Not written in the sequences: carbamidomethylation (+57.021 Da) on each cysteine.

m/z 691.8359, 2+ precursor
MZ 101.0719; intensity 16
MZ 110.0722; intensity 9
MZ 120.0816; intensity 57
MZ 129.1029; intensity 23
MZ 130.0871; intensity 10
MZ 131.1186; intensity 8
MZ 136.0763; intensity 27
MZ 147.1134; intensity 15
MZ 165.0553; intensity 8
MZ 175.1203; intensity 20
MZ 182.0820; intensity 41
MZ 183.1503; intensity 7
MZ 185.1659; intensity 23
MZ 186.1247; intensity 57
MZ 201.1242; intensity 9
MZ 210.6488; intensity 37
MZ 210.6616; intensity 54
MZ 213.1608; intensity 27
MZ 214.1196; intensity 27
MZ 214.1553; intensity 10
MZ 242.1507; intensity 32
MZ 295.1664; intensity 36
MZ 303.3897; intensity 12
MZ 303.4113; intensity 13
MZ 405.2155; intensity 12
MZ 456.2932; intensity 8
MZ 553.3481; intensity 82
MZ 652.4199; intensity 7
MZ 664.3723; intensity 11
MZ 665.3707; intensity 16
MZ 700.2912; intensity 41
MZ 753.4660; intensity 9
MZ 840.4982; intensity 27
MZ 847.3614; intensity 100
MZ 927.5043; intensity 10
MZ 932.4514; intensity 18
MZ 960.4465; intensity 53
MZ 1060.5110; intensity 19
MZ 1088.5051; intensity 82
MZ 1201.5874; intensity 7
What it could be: {"RPSDDEFLQLY": "99%"}
Formula: C62H91N15O21
Precursor error: +4.2 ppm
Explained intensity: 51%
Protein's organism: Drosophila melanogaster
Order taken from the database: R1-E6
Peak identities:
182.0820 → y1 +Y
295.1664 → y2 +L
700.2912 → b6
847.3614 → b7 +F
960.4465 → b8 +L
1088.5051 → b9 +Q
1201.5874 → b10 +L
405.2155 → y3-H2O
932.4514 → a8
1060.5110 → a9
214.1553 → internal-LQ-CO
242.1507 → internal-LQ
101.0719 → immonium Q
120.0816 → immonium F
136.0763 → immonium Y

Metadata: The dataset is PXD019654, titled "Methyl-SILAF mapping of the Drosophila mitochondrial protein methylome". The sample under study is from Drosophila melanogaster. Digestion protease: trypsin. The fragments were produced by HCD.